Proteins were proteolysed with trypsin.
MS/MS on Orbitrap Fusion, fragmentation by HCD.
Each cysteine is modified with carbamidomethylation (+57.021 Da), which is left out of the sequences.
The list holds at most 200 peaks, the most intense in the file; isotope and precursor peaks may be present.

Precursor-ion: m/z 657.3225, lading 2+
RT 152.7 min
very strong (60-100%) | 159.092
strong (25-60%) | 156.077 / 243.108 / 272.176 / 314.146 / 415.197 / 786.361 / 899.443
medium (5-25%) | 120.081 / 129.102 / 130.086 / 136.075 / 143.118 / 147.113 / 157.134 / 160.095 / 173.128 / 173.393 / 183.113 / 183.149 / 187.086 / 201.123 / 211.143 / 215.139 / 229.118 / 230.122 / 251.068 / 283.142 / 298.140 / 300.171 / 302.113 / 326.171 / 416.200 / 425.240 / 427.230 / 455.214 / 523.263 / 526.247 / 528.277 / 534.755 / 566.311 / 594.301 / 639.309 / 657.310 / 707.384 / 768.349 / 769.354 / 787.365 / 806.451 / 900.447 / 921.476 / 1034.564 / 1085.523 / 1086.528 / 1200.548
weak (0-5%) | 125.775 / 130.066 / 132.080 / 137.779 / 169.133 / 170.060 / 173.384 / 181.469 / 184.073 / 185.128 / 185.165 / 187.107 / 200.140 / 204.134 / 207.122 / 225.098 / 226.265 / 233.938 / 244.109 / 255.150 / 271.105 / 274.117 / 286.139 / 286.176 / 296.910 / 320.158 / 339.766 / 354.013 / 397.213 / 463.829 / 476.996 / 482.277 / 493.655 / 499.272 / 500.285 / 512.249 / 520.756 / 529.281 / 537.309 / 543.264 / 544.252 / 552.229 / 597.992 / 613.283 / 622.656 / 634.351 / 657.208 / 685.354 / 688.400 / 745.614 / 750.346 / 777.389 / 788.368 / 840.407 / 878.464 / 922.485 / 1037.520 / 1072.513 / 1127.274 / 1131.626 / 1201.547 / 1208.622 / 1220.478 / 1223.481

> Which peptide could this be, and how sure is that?
IDWIEETIASH, 99%

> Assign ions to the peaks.
imm. W = 159.092, b6 = 786.361, b3 = 415.197, y3 = 314.146, y1 = 156.077, y8 = 899.443, int WI-CO = 272.176, y2 = 243.108, b6 isotope = 787.365, b2 = 229.118, a2 = 201.123, b6-H2O = 768.349, b4 = 528.277, y9 = 1085.523, imm. W isotope = 160.095, y8 isotope = 900.447, int DW = 302.113, y4 = 427.230, b3 isotope = 416.200, b6-H2O isotope = 769.354, y10 = 1200.548, b2 isotope = 230.122, b5-H2O = 639.309, int WI = 300.171, int IA-CO = 157.134, int TI = 215.139, y9 isotope = 1086.528, int DW-CO = 274.117, b6 2nd isotope = 788.368, int IA = 185.128, b4 isotope = 529.281, y9++ = 543.264, y2-H2O = 225.098, int TIA = 286.176, y6-H2O++ = 320.158, y10 isotope = 1201.547, a4 = 500.285